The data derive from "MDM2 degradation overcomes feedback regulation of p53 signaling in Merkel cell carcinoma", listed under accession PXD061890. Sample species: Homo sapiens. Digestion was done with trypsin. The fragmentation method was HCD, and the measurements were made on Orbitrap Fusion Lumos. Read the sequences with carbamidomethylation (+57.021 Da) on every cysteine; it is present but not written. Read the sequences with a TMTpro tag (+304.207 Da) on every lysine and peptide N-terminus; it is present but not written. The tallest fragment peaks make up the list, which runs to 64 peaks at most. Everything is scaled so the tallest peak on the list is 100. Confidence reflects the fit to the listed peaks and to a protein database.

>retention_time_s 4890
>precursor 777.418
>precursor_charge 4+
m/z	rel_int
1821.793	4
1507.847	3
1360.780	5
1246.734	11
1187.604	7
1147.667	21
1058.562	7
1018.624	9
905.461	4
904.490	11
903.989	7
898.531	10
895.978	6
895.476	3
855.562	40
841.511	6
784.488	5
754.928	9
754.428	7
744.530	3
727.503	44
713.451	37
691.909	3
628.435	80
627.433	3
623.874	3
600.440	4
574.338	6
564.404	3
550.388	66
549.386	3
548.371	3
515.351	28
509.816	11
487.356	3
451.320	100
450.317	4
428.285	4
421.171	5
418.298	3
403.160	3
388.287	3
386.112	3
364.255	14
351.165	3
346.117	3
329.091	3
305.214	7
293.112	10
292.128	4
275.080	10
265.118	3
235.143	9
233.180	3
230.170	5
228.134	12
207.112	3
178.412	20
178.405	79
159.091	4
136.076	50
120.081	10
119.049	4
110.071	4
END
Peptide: PLIVQYEVNFQNGIECGGAYVK
Match probability: 0.99
Mods: only the fixed ones; Elemental formula: C129[13C]14H222N30[15N]4O40S; Bond coverage: 17 of 21; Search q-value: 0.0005; Measured neutral mass: 3105.643 Da; Stretches of unproven order: P1-L2, Q11-I14
Fragment matches: 120.08 immonium F, 136.08 immonium Y, 228.13 internal-VQ, 265.12 internal-YE-CO, 275.08 internal-CGG, 292.13 internal-QY, 293.11 internal-YE, 305.21 cleaved tag, 346.12 internal-CGGA, 403.16 internal-QYE-H2O, 421.17 internal-QYE, 451.32 y1, 487.36 a2, 515.35 b2, 550.39 y2, 600.44 a3, 628.44 b3, 713.45 y3, 727.50 b4, 784.49 y4, 841.51 y5, 855.56 b5, 898.53 y6, 1018.62 b6, 1058.56 y7, 1147.67 b7, 1187.60 y8, 1246.73 b8, 1360.78 b9, 1507.85 b10